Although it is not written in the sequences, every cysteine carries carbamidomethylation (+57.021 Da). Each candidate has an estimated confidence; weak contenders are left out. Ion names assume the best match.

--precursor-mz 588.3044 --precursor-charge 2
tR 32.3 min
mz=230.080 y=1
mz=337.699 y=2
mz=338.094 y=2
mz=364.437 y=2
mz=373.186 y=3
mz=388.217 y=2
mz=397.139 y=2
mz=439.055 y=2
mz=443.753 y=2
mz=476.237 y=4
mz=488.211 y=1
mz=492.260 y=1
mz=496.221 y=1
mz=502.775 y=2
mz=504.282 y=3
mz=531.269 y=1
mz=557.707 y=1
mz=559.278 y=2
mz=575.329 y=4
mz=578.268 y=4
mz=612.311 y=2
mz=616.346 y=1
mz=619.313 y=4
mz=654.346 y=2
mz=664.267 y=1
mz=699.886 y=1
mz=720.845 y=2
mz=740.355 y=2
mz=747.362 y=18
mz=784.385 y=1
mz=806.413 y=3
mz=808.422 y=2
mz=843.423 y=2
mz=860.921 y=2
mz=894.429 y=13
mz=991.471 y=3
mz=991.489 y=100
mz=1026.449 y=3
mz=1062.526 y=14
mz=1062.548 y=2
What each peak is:
ion	m/z
y4	504.28
y5	619.31
y6	747.36
y7	894.43
y8	991.49
y9	1062.53
int. PFQ	373.19
Leading candidate: IAPFQDESLR
Chance of being right: 99%
PTMs: none | Formula: C52H82N14O17 | Calculated monoisotopic mass: 1174.5982 Da | Error: -3.4 ppm | Backbone bonds with an ion: 6 of 9 | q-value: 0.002 | Protein's organism: Caulobacter vibrioides | Neutral mass: 1174.594 Da | Peptide ends: one end was not made by the enzyme | Order not fixed by the main ion series: E7-R10

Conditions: Sampled organism(s): Caulobacter vibrioides NA1000. Cleavage enzyme: trypsin. Measured on timsTOF Pro.